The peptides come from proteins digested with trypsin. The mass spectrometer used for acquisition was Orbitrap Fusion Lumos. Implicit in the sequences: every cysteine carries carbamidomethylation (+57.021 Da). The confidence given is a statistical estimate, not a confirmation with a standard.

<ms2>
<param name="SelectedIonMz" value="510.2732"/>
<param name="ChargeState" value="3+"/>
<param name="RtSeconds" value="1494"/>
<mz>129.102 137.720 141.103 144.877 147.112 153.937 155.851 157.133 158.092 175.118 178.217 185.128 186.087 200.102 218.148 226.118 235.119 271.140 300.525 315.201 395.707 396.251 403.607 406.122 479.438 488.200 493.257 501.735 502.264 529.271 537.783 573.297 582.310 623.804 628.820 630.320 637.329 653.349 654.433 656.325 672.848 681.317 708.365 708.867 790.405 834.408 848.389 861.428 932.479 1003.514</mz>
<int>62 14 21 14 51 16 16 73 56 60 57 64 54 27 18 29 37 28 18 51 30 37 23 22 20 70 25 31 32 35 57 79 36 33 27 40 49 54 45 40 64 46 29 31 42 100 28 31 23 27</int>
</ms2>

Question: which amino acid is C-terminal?
Arginine, i.e. R.

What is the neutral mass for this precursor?
1527.798 Da, the result of (m/z minus 1.00728) times 3.

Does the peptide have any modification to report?
No modification to report.

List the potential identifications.
LAAQAAAAAHAAQAHR (prob. 0.99)

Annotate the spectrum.
157.133 = a2, 158.092 = y1-NH3, 175.118 = y1, 185.128 = b2, 200.102 = int. AQ, 271.140 = int. AAQ, 395.707 = y7^2, 502.264 = y10^2, 529.271 = y11-NH3^2, 537.783 = y11^2, 573.297 = y12^2, 582.310 = y5, 628.820 = y13-NH3^2, 637.329 = y13^2, 653.349 = y6, 672.848 = y14^2, 708.365 = y15^2, 708.867 = y15^2 13C, 790.405 = y7, 932.479 = y9, 1003.514 = y10

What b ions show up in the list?
b2.

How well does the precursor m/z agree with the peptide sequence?
Calculated m/z 510.2746 implies an error of -2.7 ppm.